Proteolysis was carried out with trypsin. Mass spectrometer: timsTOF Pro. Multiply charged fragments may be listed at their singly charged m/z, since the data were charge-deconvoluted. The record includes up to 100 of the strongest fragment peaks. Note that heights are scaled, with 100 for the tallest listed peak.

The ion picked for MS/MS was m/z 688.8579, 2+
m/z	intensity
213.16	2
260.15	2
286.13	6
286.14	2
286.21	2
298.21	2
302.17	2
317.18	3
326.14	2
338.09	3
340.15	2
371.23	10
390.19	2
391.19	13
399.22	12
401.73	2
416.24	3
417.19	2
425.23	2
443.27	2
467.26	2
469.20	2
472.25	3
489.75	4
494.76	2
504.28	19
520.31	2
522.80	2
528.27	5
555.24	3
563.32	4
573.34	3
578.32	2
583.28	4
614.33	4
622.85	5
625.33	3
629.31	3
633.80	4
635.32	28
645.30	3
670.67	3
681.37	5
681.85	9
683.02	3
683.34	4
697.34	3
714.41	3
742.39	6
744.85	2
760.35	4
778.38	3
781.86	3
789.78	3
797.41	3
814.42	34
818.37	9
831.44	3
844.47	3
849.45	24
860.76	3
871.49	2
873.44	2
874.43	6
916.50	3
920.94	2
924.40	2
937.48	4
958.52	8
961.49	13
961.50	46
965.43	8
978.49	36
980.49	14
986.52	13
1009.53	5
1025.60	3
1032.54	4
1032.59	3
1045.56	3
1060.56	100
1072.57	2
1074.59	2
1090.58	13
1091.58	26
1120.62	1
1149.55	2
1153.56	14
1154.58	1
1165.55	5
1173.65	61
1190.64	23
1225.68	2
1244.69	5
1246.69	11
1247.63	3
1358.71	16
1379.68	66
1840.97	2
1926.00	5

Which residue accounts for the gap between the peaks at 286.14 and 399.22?
Taking the difference yields 113.08, in agreement with leucine or isoleucine (L/I), residue mass 113.08.

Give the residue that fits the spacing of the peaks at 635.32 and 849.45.
The gap comes to 214.13. The residue that fits is lysine (K) with hydroxyisobutyrylation, residue mass 214.13.

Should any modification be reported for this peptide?
Yes, it bears hydroxyisobutyrylation on K6.

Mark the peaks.
286.14 -> b3 | 371.23 -> a4 | 391.19 -> y3 | 399.22 -> b4 | 425.23 -> y6(2+) | 489.75 -> y7(2+) | 504.28 -> y4 | 528.27 -> b5 | 635.32 -> y5 | 742.39 -> b6 | 831.44 -> y6-18 | 849.45 -> y6 | 873.44 -> b7 | 958.52 -> a8 | 978.49 -> y7 | 986.52 -> b8 | 1091.58 -> y8 | 1190.64 -> y9

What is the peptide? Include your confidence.
- GEVIEK(hib)MLTDR, good, 90%

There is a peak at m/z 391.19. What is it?
That peak, m/z 391.19, is y3: the last 3 residues (TDR), charge 1+.

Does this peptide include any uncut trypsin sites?
No.

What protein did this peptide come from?
Patatin-like phospholipase domain-containing protein 6 (Pnpla6, Q3TRM4), residues 1240 to 1250.